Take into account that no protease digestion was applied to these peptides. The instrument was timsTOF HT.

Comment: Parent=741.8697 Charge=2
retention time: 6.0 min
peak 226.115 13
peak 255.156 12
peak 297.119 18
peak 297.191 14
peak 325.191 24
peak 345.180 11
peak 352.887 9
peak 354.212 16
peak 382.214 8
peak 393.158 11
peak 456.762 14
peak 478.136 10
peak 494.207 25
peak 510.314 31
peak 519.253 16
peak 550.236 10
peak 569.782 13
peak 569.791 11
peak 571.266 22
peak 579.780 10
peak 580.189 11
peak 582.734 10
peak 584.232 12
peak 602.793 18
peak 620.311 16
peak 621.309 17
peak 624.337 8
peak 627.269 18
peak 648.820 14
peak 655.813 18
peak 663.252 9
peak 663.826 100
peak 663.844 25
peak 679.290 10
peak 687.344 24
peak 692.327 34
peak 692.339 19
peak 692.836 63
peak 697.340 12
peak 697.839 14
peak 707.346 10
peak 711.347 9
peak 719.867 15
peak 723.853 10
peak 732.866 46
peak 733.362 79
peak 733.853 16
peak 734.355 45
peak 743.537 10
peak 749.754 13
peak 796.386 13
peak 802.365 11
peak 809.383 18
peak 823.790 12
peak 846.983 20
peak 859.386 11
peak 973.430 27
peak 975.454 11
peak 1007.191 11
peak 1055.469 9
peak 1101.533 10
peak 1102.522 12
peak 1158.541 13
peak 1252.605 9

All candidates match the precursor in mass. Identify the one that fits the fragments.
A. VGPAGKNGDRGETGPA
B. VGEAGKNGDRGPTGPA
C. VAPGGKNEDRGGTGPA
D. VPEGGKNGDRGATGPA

VGPAGKNGDRGETGPA, labeled A.

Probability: 0.99
Peak identities: y4 345.180, y7 687.344, y8 802.365, y9 859.386, y10 973.430, y11 1101.533, y12 1158.541, y12(2+) 579.780, y14(2+) 663.826, y15(2+) 692.339, b4 325.191, b5 382.214, b6 510.314, b7 624.337, b9 796.386, b12(2+) 569.782, b13(2+) 620.311, b14(2+) 648.820, b15(2+) 697.340, y12-NH3(2+) 571.266, a4 297.191, a5 354.212, precursor-H2O(2+) 732.866, precursor-NH3(2+) 733.362, b15(2+) M+1 697.839